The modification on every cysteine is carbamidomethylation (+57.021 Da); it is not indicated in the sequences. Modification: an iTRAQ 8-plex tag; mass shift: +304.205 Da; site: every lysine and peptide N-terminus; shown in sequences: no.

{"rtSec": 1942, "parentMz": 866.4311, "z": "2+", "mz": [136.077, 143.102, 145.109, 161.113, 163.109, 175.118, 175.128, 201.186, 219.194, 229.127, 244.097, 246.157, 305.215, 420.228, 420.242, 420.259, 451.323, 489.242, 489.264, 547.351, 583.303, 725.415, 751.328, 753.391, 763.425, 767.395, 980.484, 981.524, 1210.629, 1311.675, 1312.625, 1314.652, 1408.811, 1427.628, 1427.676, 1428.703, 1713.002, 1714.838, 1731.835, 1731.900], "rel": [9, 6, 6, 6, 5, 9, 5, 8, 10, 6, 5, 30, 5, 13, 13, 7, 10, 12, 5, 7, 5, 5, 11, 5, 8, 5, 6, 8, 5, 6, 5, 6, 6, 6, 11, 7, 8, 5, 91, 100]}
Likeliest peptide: DYGILDFDAGDAR
Certainty: secure, 99%
Molecular formula: C69[13C]7H114N19[15N]O26
Calculated mass: 1730.8418 Da
Precursor mass error: +3.4 ppm
Explained intensity: 25%
Order not fixed by the main ion series: G3-D6, F7-D8, G10-D11
What each peak is: 136.077 -> Imm-Y, 175.118 -> y1+, 229.127 -> y2-NH3+, 246.157 -> y2+, 305.215 -> cleaved tag, 420.242 -> b1+, 489.242 -> y5+, 583.303 -> b2+, 751.328 -> y7+, 981.524 -> b6+, 1312.625 -> y12+, 1314.652 -> b9+

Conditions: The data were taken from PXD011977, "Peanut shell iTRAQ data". Sampled organism(s): Arachis hypogaea. Conditions of this sample: run type: fraction series; material: shell; extract: high-pH reversed-phase peptide fraction; itraq channels: mixed treatment conditions. Peptides were produced with trypsin as the protease. Instrument: TripleTOF 5600.